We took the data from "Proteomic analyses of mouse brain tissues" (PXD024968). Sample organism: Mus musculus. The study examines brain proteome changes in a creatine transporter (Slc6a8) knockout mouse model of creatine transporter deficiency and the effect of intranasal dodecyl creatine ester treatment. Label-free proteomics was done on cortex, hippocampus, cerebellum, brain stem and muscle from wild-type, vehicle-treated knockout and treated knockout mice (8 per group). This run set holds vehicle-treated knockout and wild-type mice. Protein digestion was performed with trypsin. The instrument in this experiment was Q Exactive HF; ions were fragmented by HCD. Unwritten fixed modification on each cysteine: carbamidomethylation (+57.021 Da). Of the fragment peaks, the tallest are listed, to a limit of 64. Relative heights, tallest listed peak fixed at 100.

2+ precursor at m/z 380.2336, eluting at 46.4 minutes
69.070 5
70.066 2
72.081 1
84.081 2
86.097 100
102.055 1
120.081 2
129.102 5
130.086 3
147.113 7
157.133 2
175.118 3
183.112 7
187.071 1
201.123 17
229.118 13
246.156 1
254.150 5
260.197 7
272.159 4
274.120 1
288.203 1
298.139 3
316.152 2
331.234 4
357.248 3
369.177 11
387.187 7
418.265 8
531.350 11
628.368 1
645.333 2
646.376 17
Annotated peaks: 147.113 y1 +K; 260.197 y2 +I; 331.234 y3 +A; 418.265 y4 +S; 531.350 y5 +L; 646.376 y6 +D; 229.118 b2 +ID; 129.102 y1-H2O; 130.086 y1-NH3; 628.368 y6-H2O; 201.123 a2; 254.150 internal LSA-H2O; 272.159 internal LSA; 298.139 internal DLS-H2O; 316.152 internal DLS; 387.187 internal DLSA; 84.081 immonium K-NH3; 86.097 immonium L/I
Hits:
#1 IDLSAIK [very strong, 98%]
Formula: C34H62N8O11
Theoretical neutral mass: 758.4538 Da
Precursor mass error: -1.5 ppm
Matched intensity: 84%
Bond coverage: 6 of 6